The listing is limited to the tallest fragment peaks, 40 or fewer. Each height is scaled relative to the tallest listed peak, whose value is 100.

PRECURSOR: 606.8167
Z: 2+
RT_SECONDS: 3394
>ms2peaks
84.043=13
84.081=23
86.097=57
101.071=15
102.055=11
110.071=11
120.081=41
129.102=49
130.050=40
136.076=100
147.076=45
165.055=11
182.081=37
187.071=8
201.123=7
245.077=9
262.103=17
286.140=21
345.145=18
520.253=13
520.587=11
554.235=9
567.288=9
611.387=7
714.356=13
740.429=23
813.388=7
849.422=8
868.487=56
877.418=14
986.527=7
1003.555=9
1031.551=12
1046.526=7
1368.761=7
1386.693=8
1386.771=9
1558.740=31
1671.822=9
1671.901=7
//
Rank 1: ILRDIEQYY [99%]
PTMs: none | Calculated mass: 1211.6186 Da | Share of listed intensity explained: 44% | Cleavages seen: 4 of 8 | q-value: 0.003 | Source protein: Eukaryotic initiation factor 4A-III (EIF4A3, P38919) | Protein positions: 388-396 | Organism: Homo sapiens | Precursor neutral mass: 1211.619 Da | Order not fixed by the main ion series: I1-I5
Assignments: y1 = 182.081 | y2 = 345.145 | b5 = 611.387 | b6 = 740.429 | b7 = 868.487 | b8 = 1031.551 | a8 = 1003.555 | immonium E-H2O = 84.043 | immonium L/I = 86.097 | immonium Q = 101.071 | immonium E = 102.055 | immonium Y = 136.076

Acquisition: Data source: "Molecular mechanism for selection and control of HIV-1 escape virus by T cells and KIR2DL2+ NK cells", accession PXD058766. Species listed for the study: Homo sapiens and Human immunodeficiency virus 1. Experimental condition: strain: CD4.221-C*12:02; material: B lymphoblastoid cells; treatment: HIV-1 NL4-3 PolV472A infection; genotype: virus Pol V472A mutant; time: 3 days post infection; extract: HLA class I peptides (W6/32 immunoprecipitation); fraction: odd fraction pool. The peptides were analyzed without enzymatic digestion. What were the spectra measured on? Q Exactive HF.